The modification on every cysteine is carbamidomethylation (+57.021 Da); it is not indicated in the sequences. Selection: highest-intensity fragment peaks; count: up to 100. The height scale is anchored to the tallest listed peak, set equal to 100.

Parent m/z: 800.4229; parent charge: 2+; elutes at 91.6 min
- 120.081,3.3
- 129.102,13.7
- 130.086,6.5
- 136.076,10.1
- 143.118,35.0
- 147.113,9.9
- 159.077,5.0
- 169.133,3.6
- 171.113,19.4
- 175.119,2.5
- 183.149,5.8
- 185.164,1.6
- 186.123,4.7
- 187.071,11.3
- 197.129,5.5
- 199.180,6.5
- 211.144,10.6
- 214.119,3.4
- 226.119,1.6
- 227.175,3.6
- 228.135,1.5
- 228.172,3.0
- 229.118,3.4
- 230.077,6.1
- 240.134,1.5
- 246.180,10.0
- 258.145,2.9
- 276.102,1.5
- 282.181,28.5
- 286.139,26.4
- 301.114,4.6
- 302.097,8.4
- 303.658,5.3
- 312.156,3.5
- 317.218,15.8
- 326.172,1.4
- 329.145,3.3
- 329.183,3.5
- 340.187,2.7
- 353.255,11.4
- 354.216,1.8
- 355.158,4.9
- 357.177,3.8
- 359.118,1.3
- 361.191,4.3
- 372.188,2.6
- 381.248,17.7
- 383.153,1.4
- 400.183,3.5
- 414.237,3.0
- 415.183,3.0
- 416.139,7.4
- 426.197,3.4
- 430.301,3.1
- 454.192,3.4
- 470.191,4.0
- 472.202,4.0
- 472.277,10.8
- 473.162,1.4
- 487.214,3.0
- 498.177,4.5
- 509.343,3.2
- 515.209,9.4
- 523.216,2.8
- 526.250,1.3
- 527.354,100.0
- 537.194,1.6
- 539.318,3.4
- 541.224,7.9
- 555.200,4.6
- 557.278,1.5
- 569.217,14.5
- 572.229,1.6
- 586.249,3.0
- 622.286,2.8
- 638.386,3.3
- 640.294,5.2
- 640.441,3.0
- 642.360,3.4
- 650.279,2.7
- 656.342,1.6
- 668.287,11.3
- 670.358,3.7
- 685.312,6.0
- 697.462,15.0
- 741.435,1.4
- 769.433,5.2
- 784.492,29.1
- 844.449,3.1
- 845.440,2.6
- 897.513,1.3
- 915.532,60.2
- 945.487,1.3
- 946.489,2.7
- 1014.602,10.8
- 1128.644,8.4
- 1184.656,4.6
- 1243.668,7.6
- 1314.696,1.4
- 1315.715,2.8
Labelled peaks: y1-H2O 129.102, y1-NH3 130.086, a2 143.118, y1 147.113, internal DA-CO 159.077, b2 171.113, internal IP-CO 183.149, internal NV-CO 186.123, internal DA 187.071, internal IP 211.144, internal NV 214.119, y2-H2O 228.172, internal ID 229.118, internal DN 230.077, y2 246.180, a3 258.145, internal MSG 276.102, internal PLA 282.181, b3 286.139, internal ADN 301.114, internal DAD 302.097, y3 317.218, internal DNV 329.145, a4 329.183, b4 357.177, internal GIPL 381.248, internal ADNV 400.183, internal IDAD 415.183, internal DADN 416.139, y4 430.301, b5-H2O 454.192, b5 472.202, y5 527.354, b6-NH3 569.217, b6 586.249, y6 640.441, b7-NH3 668.287, b7 685.312, y7 697.462, y8 784.492, y9-H2O 897.513, y9 915.532, y10 1014.602, y11 1128.644, y12 1243.668, y13 1314.696
ID: GIDADNVMSGIPLAVK
Estimated confidence: 0.99
Theoretical neutral mass: 1598.8338 Da; Share of listed intensity explained: 74%; Bond coverage: 14 of 15; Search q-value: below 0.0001; From protein: Glutamyl-tRNA(Gln) amidotransferase subunit A (gatA, Q8DSG5); Organism: Streptococcus mutans; Observed mass: 1598.831 Da

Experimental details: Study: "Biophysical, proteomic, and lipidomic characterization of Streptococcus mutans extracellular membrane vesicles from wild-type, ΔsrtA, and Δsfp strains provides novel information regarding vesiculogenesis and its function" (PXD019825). The material is from Streptococcus mutans serotype C. The digestion used trypsin. Note that the instrument was Q Exactive HF.